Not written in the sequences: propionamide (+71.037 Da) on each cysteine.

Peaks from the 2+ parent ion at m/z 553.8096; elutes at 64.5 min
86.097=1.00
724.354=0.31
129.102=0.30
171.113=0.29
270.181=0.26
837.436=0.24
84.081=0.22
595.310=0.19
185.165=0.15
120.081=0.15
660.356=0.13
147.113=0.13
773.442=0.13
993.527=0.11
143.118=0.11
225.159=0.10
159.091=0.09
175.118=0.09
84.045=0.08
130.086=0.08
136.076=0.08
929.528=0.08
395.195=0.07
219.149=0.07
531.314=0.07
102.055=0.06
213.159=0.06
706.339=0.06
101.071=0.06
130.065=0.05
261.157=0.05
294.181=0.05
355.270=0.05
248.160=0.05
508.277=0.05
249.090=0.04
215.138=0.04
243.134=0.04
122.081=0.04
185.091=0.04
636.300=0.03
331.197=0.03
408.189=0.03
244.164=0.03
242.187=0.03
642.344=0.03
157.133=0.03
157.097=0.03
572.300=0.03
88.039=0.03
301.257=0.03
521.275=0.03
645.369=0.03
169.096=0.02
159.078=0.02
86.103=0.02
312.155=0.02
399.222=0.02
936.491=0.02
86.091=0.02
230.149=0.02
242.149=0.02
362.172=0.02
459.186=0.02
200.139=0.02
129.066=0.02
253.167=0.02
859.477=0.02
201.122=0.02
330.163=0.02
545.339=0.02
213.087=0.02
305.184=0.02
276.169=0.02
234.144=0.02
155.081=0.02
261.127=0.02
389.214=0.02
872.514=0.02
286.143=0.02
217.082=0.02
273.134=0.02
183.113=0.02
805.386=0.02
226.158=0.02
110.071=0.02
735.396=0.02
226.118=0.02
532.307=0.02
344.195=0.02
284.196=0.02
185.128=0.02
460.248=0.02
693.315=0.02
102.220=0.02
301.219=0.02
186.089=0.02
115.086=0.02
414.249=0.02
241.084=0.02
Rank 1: IGVIESLM(+15.99)TK 99%
Modifications: oxidation on M8 | Elemental formula: C48H87N11O16S | Calculated mass: 1105.6053 Da | Mass error: -0.6 ppm | Intensity explained: 71% | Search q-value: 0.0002 | From protein: Phosphoglycerate kinase (PANT1444_LOCUS16923, A0A7S0F4H3)
Peak assignments: 147.11 is y1; 248.16 is y2; 395.20 is y3; 508.28 is y4; 595.31 is y5; 724.35 is y6; 837.44 is y7; 993.53 is y9; 171.11 is b2; 270.18 is b3; 129.10 is y1-H2O; 130.09 is y1-NH3; 230.15 is y2-H2O; 331.20 is y3-CH4SO; 531.31 is y5-CH4SO; 660.36 is y6-CH4SO; 706.34 is y6-H2O; 773.44 is y7-CH4SO; 460.25 is y8-NH3 2+; 929.53 is y9-CH4SO; 143.12 is a2; 242.19 is a3; 157.10 is int GV; 183.11 is int SL-H2O; 185.17 is int VI-CO; 201.12 is int SL; 213.16 is int VI; 215.14 is int IE-CO; 217.08 is int ES; 243.13 is int IE; 249.09 is int M(+15.99)T; 261.13 is int LM(+15.99); 312.16 is int IES-H2O; 330.16 is int IES; 362.17 is int LM(+15.99)T; 399.22 is int GVIE; 84.05 is imm. E-H2O; 84.08 is imm. K-NH3; 86.10 is imm. L/I; 102.06 is imm. E

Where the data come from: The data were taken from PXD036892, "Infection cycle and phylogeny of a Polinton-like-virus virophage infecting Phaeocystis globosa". Sample conditions: method: Q Exactive HF. Proteolysis was carried out with trypsin. How were the ions fragmented? By HCD.